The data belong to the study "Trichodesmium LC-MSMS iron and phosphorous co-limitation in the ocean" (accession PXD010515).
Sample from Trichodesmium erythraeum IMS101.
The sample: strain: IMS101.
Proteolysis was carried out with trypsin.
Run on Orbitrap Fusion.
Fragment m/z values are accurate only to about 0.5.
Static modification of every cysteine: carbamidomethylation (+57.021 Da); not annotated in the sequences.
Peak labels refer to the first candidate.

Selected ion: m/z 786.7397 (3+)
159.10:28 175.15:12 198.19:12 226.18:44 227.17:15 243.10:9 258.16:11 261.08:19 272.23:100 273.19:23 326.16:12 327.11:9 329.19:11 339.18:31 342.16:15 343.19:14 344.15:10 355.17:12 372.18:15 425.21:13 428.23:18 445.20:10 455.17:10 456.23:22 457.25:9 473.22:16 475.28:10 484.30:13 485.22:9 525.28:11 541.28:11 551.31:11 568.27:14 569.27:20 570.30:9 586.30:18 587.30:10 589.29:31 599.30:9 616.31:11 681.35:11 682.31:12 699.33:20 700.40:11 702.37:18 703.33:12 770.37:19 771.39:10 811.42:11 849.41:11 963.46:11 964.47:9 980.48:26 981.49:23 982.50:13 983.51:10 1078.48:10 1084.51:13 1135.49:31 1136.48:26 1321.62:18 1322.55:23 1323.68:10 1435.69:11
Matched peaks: 475.28 [y4] | 589.29 [y5] | 702.37 [y6] | 849.41 [y7] | 425.21 [y7 2+] | 963.46 [y8] | 1078.48 [y9] | 1135.49 [y10] | 1321.62 [y11] | 473.22 [b5] | 586.30 [b6] | 699.33 [b7] | 329.19 [y3-H2O] | 342.16 [b4-H2O] | 455.17 [b5-H2O] | 456.23 [b5-NH3] | 569.27 [b6-NH3] | 681.35 [b7-H2O] | 445.20 [a5] | 568.27 [y10 2+ or b6-H2O] | 159.10 [imm. W] | 570.30 [b6-NH3 isotope] | 700.40 [b7 isotope] | 1136.48 [y10 isotope]
Proposed sequence: TNSGLIIPQLWGDNFINQEAK [98%]
Calculated mass: 2357.2016 Da
Error: -1.8 ppm
Share of listed intensity explained: 37%
Protein: Uncharacterized protein (Tery_3143, Q10ZQ1)
Species: Trichodesmium erythraeum